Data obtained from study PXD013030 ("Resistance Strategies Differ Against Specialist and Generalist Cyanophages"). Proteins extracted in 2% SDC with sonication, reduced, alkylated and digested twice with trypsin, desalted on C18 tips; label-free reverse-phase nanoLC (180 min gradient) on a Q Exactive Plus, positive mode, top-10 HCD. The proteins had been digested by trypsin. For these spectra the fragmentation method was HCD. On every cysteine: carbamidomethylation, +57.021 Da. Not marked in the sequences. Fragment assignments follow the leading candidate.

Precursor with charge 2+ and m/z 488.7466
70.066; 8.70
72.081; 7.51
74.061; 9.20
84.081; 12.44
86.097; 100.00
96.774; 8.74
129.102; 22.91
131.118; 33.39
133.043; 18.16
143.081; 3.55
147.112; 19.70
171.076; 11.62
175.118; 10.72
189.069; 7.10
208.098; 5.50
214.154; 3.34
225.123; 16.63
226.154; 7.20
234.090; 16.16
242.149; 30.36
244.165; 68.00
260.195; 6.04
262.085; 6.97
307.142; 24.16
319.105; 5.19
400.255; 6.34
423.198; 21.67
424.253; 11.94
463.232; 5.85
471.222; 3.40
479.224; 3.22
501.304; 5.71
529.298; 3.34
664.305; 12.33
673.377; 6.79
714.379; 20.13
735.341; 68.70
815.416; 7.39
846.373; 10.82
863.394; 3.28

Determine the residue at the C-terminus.
Lysine, K.

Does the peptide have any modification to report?
Nope.

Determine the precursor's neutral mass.
975.479 Da; that is (m/z − 1.00728) times 2.

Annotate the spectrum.
147.112 → y1
307.142 → y2
463.232 → y4
664.305 → y6
735.341 → y7
863.394 → y8
242.149 → b2
129.102 → y1-18
846.373 → y8-17
423.198 → y8-18^2+
225.123 → b2-17
214.154 → a2
72.081 → V immonium
84.081 → K-17 immonium
86.097 → L/I immonium
133.043 → C(cam) immonium

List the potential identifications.
LQASNGVCK (99%)
Further peaks fit a co-eluting peptide: CTGQEGVPK, charge 2, m/z 488.23; its peaks: y2 244.165, b2 262.085, b3 319.105, y4 400.255, y5 529.298, y7 714.379